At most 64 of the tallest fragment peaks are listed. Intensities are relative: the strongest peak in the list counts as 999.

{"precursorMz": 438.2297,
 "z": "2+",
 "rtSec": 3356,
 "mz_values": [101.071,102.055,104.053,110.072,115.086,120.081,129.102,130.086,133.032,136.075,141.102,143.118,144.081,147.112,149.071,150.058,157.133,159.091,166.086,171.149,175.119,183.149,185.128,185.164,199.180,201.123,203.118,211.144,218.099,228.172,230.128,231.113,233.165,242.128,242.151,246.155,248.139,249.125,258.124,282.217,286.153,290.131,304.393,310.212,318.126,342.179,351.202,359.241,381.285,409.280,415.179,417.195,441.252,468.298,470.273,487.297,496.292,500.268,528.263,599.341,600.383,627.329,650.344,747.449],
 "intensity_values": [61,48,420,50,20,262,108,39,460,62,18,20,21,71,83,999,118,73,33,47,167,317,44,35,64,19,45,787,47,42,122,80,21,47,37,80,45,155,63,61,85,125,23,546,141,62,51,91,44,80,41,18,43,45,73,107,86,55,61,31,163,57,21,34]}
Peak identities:
m/z 150.058: y1
m/z 249.125: y2
m/z 318.126: b2
m/z 415.179: b3
m/z 528.263: b4
m/z 627.329: b5
m/z 290.131: a2
m/z 500.268: a4
m/z 310.212: int. PLV
m/z 409.280: int. PLVV
m/z 441.252: int. MPLV
m/z 104.053: imm. M
m/z 159.091: imm. W
Proposed peptide: WMPLVVM (prob. 0.95)
Molecular formula: C42H66N8O8S2
Theoretical neutral mass: 874.4445 Da
Error: +0.4 ppm
Intensity explained: 38%
Bonds covered: 5 of 6

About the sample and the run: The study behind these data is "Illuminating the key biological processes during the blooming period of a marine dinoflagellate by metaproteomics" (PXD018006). Sample: Prorocentrum donghaiense. Trypsin digestion, Strata-X C18 desalting, high-pH reversed-phase fractionation into 10 fractions, each analysed twice by nano-LC-MS/MS on a Q Exactive HF, data-dependent top-30 acquisition, label-free. Sample details: material: cells (field phytoplankton); setting: coastal sea, dinoflagellate bloom area; extract: tryptic peptides, high-pH reversed-phase fraction. The proteins were cleaved with trypsin. Run on Q Exactive HF, fragmented with HCD.